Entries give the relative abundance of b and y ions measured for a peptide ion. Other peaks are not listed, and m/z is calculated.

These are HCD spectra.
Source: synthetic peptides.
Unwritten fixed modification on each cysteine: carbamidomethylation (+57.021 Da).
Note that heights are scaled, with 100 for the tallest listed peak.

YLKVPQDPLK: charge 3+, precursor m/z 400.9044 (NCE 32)
147.113	31	y1
179.128	3	y3++
260.197	16	y2
277.155	7	b2
349.198	11	y6++
357.250	83	y3
398.732	1	y7++
405.250	6	b3
462.779	4	y8++
472.277	19	y4
504.318	27	b4
600.335	7	y5
601.371	3	b5
697.388	100	y6
729.429	1	b6
796.456	32	y7
844.456	1	b7
924.551	1	y8

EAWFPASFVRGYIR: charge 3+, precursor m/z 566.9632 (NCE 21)
201.087	2	b2
387.166	4	b3
455.767	1	y7++
499.283	1	y8++
534.235	1	b4
534.801	2	y9++
583.327	100	y10++
656.862	23	y11++
749.901	16	y12++
785.420	1	y13++

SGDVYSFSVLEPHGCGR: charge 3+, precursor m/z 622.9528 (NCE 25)
145.061	6	b2
175.119	1	y1
232.140	1	y2
260.088	62	b3
293.629	3	y5++
342.156	9	y6++
359.156	23	b4
392.171	1	y3
406.677	5	y7++
449.193	5	y4
463.219	7	y8++
512.753	7	y9++
522.219	9	b5
556.269	24	y10++
586.251	2	y5
609.251	3	b6
629.803	31	y11++
673.320	75	y12++
683.304	45	y6
709.833	1	b13++
754.851	100	y13++
756.320	1	b7
804.385	12	y14++
812.347	16	y7
843.352	1	b8
861.899	6	y15++
890.410	1	y16++
925.431	15	y8
1024.499	3	y9
1055.504	1	b10
1111.531	4	y10
1258.600	1	y11
1345.632	1	y12

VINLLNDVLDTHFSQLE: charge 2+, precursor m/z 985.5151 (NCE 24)
148.060	5	y1
213.160	22	b2
261.145	25	y2
327.203	98	b3
389.203	7	y3
440.287	100	b4
476.235	4	y4
553.371	39	b5
623.304	5	y5
667.414	10	b6
747.901	1	b13++
760.362	16	y6
765.875	3	y13++
782.441	19	b7
791.417	4	b14++
822.417	2	y14++
855.446	16	b15++
861.410	25	y7
879.439	8	y15++
881.509	19	b8
911.989	13	b16++
935.981	2	y16++
976.437	44	y8
994.593	9	b9
1089.521	55	y9
1109.620	3	b10
1188.589	20	y10
1210.668	2	b11
1303.616	26	y11
1347.727	4	b12
1417.659	76	y12
1494.795	4	b13
1530.743	35	y13
1581.827	6	b14
1643.828	9	y14
1709.886	5	b15
1757.870	8	y15